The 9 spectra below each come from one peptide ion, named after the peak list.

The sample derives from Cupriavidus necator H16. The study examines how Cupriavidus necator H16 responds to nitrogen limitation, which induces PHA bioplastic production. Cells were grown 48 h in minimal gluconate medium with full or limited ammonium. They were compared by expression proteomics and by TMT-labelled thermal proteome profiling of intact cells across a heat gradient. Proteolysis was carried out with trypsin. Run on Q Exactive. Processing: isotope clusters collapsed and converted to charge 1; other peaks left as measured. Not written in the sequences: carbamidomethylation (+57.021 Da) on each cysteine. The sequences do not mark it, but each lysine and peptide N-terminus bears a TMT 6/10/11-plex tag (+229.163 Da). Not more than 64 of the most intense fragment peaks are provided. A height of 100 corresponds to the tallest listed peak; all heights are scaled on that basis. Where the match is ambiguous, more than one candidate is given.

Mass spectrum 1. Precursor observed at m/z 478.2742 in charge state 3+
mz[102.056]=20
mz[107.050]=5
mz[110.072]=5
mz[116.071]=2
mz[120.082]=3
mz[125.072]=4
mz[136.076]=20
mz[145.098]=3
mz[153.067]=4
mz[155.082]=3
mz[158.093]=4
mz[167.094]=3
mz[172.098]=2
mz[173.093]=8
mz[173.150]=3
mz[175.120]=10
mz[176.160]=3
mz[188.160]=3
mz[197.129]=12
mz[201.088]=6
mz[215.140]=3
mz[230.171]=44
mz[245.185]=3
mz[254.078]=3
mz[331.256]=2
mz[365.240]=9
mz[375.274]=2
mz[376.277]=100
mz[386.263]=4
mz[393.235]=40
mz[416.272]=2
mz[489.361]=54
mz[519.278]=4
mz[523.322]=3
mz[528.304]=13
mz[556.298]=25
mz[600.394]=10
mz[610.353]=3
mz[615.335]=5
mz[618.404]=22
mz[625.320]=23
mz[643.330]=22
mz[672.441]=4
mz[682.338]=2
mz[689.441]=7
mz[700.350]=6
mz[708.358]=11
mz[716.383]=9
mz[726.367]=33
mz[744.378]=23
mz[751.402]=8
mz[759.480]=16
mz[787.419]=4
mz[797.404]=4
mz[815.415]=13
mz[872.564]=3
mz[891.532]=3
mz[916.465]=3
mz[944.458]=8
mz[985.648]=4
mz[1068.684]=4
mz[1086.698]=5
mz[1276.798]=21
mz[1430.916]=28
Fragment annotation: 376.277 (y1), 489.361 (y2), 245.185 (y2 2+), 618.404 (y3), 689.441 (y4), 393.235 (b1), 556.298 (b2), 643.330 (b3), 744.378 (b4), 815.415 (b5), 944.458 (b6), 600.394 (y3-H2O), 625.320 (b3-H2O), 726.367 (b4-H2O), 797.404 (b5-H2O), 365.240 (a1), 528.304 (a2), 615.335 (a3), 716.383 (a4), 787.419 (a5), 916.465 (a6), 145.098 (int TA-CO), 155.082 (int TA-H2O), 173.093 (int TA), 201.088 (int AE), 102.056 (immonium E), 136.076 (immonium Y), 230.171 (intact tag)
Peptide candidates:
1. YYSTAELK	0.99
Error: -0.5 ppm | Cleavages seen: 7 of 7 | Measured neutral mass: 1431.801 Da

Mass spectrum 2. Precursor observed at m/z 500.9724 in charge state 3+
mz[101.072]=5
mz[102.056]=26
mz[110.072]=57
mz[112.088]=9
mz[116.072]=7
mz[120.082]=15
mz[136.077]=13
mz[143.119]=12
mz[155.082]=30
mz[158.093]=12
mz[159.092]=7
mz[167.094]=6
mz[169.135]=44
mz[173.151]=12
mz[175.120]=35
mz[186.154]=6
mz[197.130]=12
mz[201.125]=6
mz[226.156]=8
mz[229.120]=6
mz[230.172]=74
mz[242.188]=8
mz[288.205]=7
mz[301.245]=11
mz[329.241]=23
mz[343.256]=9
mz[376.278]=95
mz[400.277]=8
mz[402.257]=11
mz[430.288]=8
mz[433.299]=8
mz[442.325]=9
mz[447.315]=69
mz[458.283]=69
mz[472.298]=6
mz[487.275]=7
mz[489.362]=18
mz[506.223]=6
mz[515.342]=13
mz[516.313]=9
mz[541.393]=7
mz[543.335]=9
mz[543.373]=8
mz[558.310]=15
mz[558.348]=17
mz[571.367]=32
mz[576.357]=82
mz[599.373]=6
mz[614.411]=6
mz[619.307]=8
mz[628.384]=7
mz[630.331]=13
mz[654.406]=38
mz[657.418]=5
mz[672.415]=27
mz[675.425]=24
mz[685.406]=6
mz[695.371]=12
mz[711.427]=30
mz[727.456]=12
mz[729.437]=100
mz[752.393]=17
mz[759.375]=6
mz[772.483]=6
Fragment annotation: 376.278 (y1), 447.315 (y2), 576.357 (y3), 675.425 (y4), 772.483 (y5), 329.241 (b1), 458.283 (b2), 571.367 (b3), 672.415 (b4), 729.437 (b5), 558.348 (y3-H2O), 657.418 (y4-H2O), 654.406 (b4-H2O), 711.427 (b5-H2O), 301.245 (a1), 430.288 (a2), 543.373 (a3), 155.082 (int GP), 169.135 (int PV-CO), 197.130 (int PV), 201.125 (int VE-CO), 229.120 (int VE), 102.056 (immonium E), 230.172 (intact tag)
Peptide candidates:
1. VEITGPVEAK	0.99
Error: -0.7 ppm | Cleavages seen: 9 of 9 | Measured neutral mass: 1499.895 Da

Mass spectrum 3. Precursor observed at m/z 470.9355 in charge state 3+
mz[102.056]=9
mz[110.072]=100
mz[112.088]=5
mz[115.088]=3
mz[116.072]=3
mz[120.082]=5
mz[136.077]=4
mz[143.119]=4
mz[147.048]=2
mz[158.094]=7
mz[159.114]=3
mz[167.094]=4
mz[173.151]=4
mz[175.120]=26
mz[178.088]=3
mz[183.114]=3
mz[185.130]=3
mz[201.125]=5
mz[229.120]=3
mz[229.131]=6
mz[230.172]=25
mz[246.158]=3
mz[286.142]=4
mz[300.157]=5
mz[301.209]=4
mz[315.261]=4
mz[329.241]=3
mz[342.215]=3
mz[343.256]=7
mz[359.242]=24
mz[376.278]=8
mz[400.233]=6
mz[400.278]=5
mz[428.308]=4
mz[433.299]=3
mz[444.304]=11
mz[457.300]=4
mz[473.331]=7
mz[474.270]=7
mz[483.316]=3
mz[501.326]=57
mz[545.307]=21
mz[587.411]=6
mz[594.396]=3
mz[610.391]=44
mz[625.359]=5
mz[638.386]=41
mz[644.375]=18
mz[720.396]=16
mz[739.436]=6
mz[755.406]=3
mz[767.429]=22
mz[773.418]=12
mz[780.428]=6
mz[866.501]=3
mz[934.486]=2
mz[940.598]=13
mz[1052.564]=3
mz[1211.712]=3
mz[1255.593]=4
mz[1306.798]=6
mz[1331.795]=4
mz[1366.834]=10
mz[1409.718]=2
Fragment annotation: 175.120 (y1), 246.158 (y2), 359.242 (y3), 474.270 (y4), 545.307 (y5), 644.375 (y6), 773.418 (y7), 343.256 (b1), 444.304 (b2), 501.326 (b3), 638.386 (b4), 767.429 (b5), 866.501 (b6), 1052.564 (b8), 158.094 (y1-NH3), 229.131 (y2-NH3), 342.215 (y3-NH3), 755.406 (y7-H2O), 483.316 (b3-H2O), 315.261 (a1), 473.331 (a3), 610.391 (a4), 739.436 (a5), 185.130 (int LA), 201.125 (int EV-CO), 229.120 (int EV), 286.142 (int VAD), 300.157 (int EVA), 102.056 (immonium E), 110.072 (immonium H), 112.088 (immonium R-NH3), 230.172 (intact tag)
Peptide candidates:
1. LTGHEVADLAR	0.99
Error: +1.2 ppm | Cleavages seen: 10 of 10 | Measured neutral mass: 1409.785 Da

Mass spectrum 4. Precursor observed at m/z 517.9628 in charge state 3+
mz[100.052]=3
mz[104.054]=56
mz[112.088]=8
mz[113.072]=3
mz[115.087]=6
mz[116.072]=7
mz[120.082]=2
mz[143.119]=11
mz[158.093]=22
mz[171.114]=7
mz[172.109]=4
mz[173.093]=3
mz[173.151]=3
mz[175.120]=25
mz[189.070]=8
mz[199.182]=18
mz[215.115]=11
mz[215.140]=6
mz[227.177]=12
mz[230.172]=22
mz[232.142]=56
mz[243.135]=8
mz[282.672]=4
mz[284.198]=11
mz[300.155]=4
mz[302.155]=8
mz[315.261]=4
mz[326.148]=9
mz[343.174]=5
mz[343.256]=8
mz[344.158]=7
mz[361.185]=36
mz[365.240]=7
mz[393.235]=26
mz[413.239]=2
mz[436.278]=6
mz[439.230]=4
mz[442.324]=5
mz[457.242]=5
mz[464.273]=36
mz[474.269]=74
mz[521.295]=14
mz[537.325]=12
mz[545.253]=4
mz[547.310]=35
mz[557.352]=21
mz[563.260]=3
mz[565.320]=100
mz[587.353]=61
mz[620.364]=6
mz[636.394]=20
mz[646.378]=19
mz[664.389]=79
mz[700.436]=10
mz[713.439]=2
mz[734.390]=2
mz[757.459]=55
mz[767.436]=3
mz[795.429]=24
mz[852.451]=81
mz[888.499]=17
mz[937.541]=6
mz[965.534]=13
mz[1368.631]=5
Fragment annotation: 175.120 (y1), 232.142 (y2), 361.185 (y3), 474.269 (y4), 587.353 (y5), 700.436 (y6), 757.459 (y7), 888.499 (y8), 393.235 (b1), 464.273 (b2), 565.320 (b3), 664.389 (b4), 795.429 (b5), 852.451 (b6), 965.534 (b7), 158.093 (y1-NH3), 215.115 (y2-NH3), 343.174 (y3-H2O), 344.158 (y3-NH3), 457.242 (y4-NH3), 547.310 (b3-H2O), 646.378 (b4-H2O), 365.240 (a1), 436.278 (a2), 537.325 (a3), 636.394 (a4), 767.436 (a5), 937.541 (a7), 143.119 (int GL-CO), 171.114 (int GL), 173.093 (int AT), 189.070 (int MG), 199.182 (int LL-CO), 215.140 (int LE-CO), 227.177 (int LL), 243.135 (int LE), 284.198 (int GLL), 300.155 (int LEG), 302.155 (int MGL), 413.239 (int LLEG), 104.054 (immonium M), 112.088 (immonium R-NH3), 230.172 (intact tag)
Peptide candidates:
1. YATVMGLLLEGR	0.99
Error: -1.8 ppm | Cleavages seen: 11 of 11 | Measured neutral mass: 1550.867 Da

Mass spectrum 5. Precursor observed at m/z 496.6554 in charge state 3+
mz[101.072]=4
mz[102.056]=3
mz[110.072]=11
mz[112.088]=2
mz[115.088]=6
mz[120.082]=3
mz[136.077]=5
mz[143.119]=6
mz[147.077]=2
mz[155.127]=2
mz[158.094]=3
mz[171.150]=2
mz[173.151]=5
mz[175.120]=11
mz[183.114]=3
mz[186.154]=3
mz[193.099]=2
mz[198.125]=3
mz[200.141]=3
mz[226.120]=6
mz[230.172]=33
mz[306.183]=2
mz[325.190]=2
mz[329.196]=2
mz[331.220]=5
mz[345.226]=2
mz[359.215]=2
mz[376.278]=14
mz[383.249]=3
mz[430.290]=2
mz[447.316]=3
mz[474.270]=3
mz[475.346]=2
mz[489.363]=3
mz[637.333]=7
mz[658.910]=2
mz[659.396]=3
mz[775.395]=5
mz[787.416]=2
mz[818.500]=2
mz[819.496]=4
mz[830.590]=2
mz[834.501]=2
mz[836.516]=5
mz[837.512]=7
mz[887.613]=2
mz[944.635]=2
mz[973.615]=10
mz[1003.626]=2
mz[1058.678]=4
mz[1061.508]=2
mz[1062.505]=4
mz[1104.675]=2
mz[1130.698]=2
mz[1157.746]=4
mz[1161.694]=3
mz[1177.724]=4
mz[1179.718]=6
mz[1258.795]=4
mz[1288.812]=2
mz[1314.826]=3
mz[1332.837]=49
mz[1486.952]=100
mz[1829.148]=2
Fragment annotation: 376.278 (y1), 830.590 (y3), 887.613 (y4), 944.635 (y5), 1058.678 (y6), 1157.746 (y7), 331.220 (b1), 430.290 (b2), 230.172 (intact tag)
Peptide candidates:
1. TVNGGPKK	0.90
Error: +0.3 ppm | Cleavages seen: 6 of 7 | Measured neutral mass: 1486.944 Da

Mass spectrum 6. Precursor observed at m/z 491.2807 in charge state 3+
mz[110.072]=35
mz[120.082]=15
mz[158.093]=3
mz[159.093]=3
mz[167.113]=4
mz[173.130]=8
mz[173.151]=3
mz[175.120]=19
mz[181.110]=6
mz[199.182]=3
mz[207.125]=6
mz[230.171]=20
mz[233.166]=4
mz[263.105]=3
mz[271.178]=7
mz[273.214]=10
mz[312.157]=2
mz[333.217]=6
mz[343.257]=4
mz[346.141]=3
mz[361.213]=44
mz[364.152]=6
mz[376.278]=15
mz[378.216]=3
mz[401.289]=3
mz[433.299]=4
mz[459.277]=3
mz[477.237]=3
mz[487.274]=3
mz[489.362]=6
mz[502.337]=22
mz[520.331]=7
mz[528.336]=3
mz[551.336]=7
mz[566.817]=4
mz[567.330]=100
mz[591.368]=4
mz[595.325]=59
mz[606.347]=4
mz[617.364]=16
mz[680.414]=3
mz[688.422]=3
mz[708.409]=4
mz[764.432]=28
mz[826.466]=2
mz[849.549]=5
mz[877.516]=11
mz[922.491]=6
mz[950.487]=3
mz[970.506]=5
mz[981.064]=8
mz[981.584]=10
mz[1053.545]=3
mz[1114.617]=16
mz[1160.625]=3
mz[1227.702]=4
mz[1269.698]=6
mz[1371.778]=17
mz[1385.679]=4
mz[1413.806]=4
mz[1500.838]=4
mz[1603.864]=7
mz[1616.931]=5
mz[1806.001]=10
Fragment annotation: 175.120 (y1), 401.289 (y3), 502.337 (y4), 617.364 (y5), 764.432 (y6), 877.516 (y7), 361.213 (b1), 595.325 (b3), 708.409 (b4), 970.506 (b6), 158.093 (y1-NH3), 271.178 (y2-NH3), 1053.545 (b7-H2O), 333.217 (a1), 567.330 (a3), 680.414 (a4), 263.105 (int FD), 346.141 (int FDT-H2O), 364.152 (int FDT), 477.237 (int LFDT), 110.072 (immonium H), 120.082 (immonium F), 230.171 (intact tag)
Peptide candidates:
1. MPHLFDTLIR	0.99
Error: -1.2 ppm | Cleavages seen: 7 of 9 | Measured neutral mass: 1470.820 Da

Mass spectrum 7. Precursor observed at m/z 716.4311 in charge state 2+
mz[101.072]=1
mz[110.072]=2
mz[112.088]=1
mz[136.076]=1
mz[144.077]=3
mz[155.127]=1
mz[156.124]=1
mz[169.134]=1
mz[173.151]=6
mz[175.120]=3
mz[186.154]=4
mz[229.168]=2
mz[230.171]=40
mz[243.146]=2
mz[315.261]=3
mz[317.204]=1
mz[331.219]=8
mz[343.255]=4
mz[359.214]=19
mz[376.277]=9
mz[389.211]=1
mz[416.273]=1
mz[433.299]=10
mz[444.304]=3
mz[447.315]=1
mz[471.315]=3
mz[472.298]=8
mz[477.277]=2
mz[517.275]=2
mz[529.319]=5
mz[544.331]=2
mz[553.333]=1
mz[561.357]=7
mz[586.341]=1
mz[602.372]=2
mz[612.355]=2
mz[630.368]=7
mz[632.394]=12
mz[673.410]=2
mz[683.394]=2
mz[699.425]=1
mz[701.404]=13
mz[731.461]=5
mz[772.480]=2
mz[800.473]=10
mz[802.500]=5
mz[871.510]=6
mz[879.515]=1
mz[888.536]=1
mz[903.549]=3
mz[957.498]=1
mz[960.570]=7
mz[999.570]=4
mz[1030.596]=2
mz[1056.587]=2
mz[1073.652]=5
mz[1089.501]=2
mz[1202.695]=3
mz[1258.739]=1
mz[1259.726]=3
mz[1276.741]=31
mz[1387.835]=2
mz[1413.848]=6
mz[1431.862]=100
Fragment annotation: 376.277 (y1), 433.299 (y2), 561.357 (y3), 632.394 (y4), 731.461 (y5), 802.500 (y6), 903.549 (y7), 960.570 (y8), 1073.652 (y9), 359.214 (b1), 472.298 (b2), 529.319 (b3), 630.368 (b4), 701.404 (b5), 800.473 (b6), 871.510 (b7), 999.570 (b8), 1056.587 (b9), 416.273 (y2-NH3), 544.331 (y3-NH3), 612.355 (b4-H2O), 683.394 (b5-H2O), 331.219 (a1), 444.304 (a2), 602.372 (a4), 673.410 (a5), 772.480 (a6), 1431.862 (precursor), 101.072 (immonium Q), 230.171 (intact tag)
Peptide candidates:
1. ELGTAVAQGK	0.99
Error: -1.6 ppm | Cleavages seen: 9 of 9 | Measured neutral mass: 1430.848 Da

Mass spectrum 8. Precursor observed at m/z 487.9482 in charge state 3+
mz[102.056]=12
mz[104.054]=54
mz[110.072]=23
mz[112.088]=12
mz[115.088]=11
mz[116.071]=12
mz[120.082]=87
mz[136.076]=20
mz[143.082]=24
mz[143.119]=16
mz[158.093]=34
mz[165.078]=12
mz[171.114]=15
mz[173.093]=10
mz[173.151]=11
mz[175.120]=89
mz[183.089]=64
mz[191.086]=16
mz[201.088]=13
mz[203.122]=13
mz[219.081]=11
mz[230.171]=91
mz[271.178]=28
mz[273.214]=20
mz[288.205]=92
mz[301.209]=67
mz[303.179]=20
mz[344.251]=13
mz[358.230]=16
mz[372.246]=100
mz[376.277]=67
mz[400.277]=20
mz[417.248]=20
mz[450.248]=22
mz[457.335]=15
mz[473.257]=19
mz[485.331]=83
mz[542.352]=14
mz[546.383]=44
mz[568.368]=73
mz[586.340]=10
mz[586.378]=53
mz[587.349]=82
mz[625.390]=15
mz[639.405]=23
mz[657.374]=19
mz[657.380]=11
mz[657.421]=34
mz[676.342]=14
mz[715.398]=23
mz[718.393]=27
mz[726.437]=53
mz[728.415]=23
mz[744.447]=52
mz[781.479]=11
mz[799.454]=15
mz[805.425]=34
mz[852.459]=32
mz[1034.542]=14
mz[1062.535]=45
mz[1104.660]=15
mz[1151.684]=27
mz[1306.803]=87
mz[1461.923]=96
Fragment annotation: 175.120 (y1), 288.205 (y2), 417.248 (y3), 587.349 (y5), 718.393 (y6), 805.425 (y7), 301.209 (b1), 372.246 (b2), 485.331 (b3), 586.378 (b4), 657.421 (b5), 744.447 (b6), 158.093 (y1-NH3), 271.178 (y2-NH3), 568.368 (b4-H2O), 639.405 (b5-H2O), 726.437 (b6-H2O), 273.214 (a1), 344.251 (a2), 457.335 (a3), 143.119 (int VA-CO), 171.114 (int VA), 173.093 (int TA), 191.086 (int SM-CO), 201.088 (int AE), 219.081 (int SM), 102.056 (immonium E), 104.054 (immonium M), 112.088 (immonium R-NH3), 230.171 (intact tag)
Peptide candidates:
1. AAITASMVAELR	0.99
Error: +0.3 ppm | Cleavages seen: 10 of 11 | Measured neutral mass: 1460.823 Da

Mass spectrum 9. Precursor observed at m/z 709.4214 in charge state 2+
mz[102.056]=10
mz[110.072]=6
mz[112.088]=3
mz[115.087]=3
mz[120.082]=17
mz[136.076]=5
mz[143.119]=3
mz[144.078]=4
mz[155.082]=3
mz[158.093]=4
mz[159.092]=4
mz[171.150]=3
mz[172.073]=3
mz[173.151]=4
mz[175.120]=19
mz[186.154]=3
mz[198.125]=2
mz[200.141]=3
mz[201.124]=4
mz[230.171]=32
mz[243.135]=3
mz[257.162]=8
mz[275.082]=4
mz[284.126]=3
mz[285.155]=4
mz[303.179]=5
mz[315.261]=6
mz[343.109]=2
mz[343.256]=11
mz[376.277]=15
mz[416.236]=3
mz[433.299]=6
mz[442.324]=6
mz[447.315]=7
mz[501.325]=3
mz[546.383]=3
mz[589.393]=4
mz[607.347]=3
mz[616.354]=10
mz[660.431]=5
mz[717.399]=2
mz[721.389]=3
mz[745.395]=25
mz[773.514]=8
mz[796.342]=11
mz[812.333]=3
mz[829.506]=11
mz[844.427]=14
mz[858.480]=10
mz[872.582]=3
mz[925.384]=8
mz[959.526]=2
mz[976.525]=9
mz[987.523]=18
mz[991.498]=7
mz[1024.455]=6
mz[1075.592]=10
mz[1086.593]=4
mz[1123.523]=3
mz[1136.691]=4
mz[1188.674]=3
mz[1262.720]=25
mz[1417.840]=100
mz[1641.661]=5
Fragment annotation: 175.120 (y1), 303.179 (y3), 976.525 (y9), 1075.592 (y10), 343.256 (b1), 442.324 (b2), 589.393 (b3), 660.431 (b4), 773.514 (b5), 872.582 (b6), 158.093 (y1-NH3), 315.261 (a1), 1417.840 (precursor), 102.056 (immonium E), 112.088 (immonium R-NH3), 120.082 (immonium F), 230.171 (intact tag)
Peptide candidates:
1. LVFALVNEGAR	0.99
Error: -0.7 ppm | Cleavages seen: 8 of 10 | Measured neutral mass: 1416.828 Da